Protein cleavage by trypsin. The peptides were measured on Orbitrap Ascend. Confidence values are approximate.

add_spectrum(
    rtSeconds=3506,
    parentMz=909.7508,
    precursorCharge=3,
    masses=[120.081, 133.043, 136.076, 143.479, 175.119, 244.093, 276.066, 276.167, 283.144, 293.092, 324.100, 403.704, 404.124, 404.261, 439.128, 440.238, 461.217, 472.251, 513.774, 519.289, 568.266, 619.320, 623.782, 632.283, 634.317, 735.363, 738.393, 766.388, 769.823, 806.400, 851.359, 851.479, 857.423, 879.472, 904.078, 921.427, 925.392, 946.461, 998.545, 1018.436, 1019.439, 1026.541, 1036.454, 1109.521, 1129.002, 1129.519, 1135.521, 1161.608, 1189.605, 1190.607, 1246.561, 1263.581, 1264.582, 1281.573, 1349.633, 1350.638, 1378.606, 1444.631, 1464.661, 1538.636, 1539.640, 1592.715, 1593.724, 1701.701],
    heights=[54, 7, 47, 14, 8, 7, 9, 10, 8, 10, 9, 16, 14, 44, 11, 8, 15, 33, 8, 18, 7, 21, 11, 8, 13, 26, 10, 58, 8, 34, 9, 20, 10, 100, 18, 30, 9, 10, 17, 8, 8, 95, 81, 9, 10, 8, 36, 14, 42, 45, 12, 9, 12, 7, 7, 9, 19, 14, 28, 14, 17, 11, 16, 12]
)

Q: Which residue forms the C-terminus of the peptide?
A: It is lysine (K).

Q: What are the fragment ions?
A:
  120.081 F immonium
  133.043 C(cam) immonium
  136.076 Y immonium
  244.093 int DQ
  276.066 int C(+57.02)D
  324.100 int YC(+57.02)
  403.704 y7++
  404.124 int C(+57.02)DQ
  404.261 y3
  439.128 int YC(+57.02)D
  440.238 b7++
  461.217 y8++
  472.251 b4
  513.774 b8++
  519.289 y4
  568.266 y10++
  619.320 b5
  623.782 y11-NH3++
  634.317 y5
  735.363 y6
  738.393 a6
  766.388 b6
  769.823 y13++
  806.400 y7
  851.359 y14++
  851.479 a7
  879.472 b7
  904.078 p-NH3+++
  921.427 y8
  998.545 a8
  1018.436 y9-H2O
  1019.439 y9-H2O isotope
  1026.541 b8
  1036.454 y9
  1135.521 y10
  1161.608 a9
  1189.605 b9
  1190.607 b9 isotope
  1246.561 y11-NH3
  1263.581 y11
  1264.582 y11 isotope
  1349.633 b10
  1350.638 b10 isotope
  1378.606 y12
  1464.661 b11
  1538.636 y13
  1539.640 y13 isotope
  1592.715 b12
  1593.724 b12 isotope
  1701.701 y14

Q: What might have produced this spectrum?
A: RISDFFLFYC(+57.02)DQVDDATDDTRK (99%)

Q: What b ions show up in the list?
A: b4, b5, b6, b7, b8, b9, b10, b11 and b12.